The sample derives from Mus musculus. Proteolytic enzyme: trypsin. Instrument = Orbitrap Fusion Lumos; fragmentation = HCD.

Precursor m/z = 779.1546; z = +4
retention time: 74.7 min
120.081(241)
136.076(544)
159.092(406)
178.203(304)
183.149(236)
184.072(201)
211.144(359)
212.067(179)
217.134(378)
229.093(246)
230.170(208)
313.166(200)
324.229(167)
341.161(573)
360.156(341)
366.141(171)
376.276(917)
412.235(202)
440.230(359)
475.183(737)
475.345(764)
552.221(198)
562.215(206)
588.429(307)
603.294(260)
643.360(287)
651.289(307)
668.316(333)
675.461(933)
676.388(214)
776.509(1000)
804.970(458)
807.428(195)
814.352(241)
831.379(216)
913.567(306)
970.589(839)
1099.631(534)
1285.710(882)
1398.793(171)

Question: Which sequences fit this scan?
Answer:
1. NNPGWVYISPFDDPLIWEGHTSLVK[TMT6plex], very strong, 99%

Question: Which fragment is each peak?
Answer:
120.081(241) [F immonium]
136.076(544) [Y immonium]
159.092(406) [W immonium]
178.203(304) [?]
183.149(236) [int. PL-CO]
184.072(201) [?]
211.144(359) [int. PL]
212.067(179) [b2-NH3]
217.134(378) [?]
229.093(246) [b2]
230.170(208) [cleaved tag]
313.166(200) [?]
324.229(167) [int. PLI]
341.161(573) [int. PGW]
360.156(341) [int. PFD]
366.141(171) [b4-NH3]
376.276(917) [y1]
412.235(202) [?]
440.230(359) [int. PGWV]
475.183(737) [int. PFDD]
475.345(764) [y2]
552.221(198) [b5-NH3]
562.215(206) [?]
588.429(307) [y3]
603.294(260) [int. PGWVY]
643.360(287) [y9++]
651.289(307) [b6-NH3]
668.316(333) [b6]
675.461(933) [y4]
676.388(214) [?]
776.509(1000) [y5]
804.970(458) [y12++]
807.428(195) [?]
814.352(241) [b7-NH3]
831.379(216) [b7]
913.567(306) [y6]
970.589(839) [y7]
1099.631(534) [y8]
1285.710(882) [y9]
1398.793(171) [y10]

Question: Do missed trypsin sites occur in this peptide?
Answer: Count: 0.

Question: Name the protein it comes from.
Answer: L-serine dehydratase/L-threonine deaminase (Sds, Q8VBT2), residues 126 to 150.

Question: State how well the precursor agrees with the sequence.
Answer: m/z (calc) = 779.1538; error = +1.0 ppm.

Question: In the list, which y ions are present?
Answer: y1, y2, y3, y4, y5, y6, y7, y8, y9, y10 and y12.